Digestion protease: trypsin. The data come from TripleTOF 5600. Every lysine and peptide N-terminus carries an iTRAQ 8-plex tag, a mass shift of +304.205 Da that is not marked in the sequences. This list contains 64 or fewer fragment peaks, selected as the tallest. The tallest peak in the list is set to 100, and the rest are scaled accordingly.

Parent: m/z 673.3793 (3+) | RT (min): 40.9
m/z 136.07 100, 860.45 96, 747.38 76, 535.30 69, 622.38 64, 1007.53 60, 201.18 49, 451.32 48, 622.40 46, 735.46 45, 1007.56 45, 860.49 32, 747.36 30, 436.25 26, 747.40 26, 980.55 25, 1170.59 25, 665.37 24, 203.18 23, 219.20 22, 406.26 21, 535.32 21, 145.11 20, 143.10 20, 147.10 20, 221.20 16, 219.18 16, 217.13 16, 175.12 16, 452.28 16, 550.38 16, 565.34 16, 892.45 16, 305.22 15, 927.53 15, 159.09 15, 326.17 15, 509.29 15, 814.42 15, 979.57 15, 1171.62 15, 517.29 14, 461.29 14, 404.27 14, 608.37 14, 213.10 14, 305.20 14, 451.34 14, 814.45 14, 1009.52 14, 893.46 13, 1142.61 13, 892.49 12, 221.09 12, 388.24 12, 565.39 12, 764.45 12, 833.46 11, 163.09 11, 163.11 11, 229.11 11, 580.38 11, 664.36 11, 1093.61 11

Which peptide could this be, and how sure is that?
- TEPDIFYILGNK - 99%

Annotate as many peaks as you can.
* 136.07 = imm. Y
* 326.17 = internal-PDI
* 406.26 = b(1)
* 451.32 = y(1)
* 517.29 = b(2)-H2O
* 535.30 = b(2)
* 622.38 = y(3)
* 735.46 = y(4)
* 747.38 = b(4)
* 860.45 = b(5)
* 1007.53 = b(6)
* 1170.59 = b(7)